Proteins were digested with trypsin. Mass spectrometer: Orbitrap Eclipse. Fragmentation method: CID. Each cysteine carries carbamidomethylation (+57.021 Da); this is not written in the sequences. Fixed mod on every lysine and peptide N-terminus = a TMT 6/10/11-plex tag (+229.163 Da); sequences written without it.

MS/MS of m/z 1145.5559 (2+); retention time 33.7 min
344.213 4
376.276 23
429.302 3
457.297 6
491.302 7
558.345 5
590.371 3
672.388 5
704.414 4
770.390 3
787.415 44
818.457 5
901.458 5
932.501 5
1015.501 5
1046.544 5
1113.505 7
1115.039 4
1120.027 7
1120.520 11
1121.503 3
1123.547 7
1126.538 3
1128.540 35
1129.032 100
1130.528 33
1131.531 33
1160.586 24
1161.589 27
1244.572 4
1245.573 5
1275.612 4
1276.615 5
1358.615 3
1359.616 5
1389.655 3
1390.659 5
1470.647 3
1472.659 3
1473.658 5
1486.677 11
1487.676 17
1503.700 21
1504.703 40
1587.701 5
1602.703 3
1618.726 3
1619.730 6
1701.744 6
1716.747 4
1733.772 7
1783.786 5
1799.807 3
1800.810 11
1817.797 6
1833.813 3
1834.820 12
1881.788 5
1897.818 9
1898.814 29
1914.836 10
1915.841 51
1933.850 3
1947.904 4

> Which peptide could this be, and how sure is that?
NITNDNNDNNNNNVDK, 0.99

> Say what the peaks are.
344.213 → b1
376.276 → y1
429.302 → a2
457.297 → b2
491.302 → y2
558.345 → b3
590.371 → y3
672.388 → b4
704.414 → y4
770.390 → b5-NH3
787.415 → b5
818.457 → y5
901.458 → b6
932.501 → y6
1015.501 → b7
1046.544 → y7
1113.505 → b8-NH3
1130.528 → b8
1131.531 → b8 13C
1160.586 → y8
1161.589 → y8 13C
1244.572 → b9
1245.573 → b9 13C
1275.612 → y9
1276.615 → y9 13C
1358.615 → b10
1359.616 → b10 13C
1389.655 → y10
1472.659 → b11
1473.658 → b11 13C
1486.677 → y11-NH3
1487.676 → y11-NH3 13C
1503.700 → y11
1618.726 → y12
1799.807 → b14
1833.813 → y14
1897.818 → b15-NH3
1914.836 → b15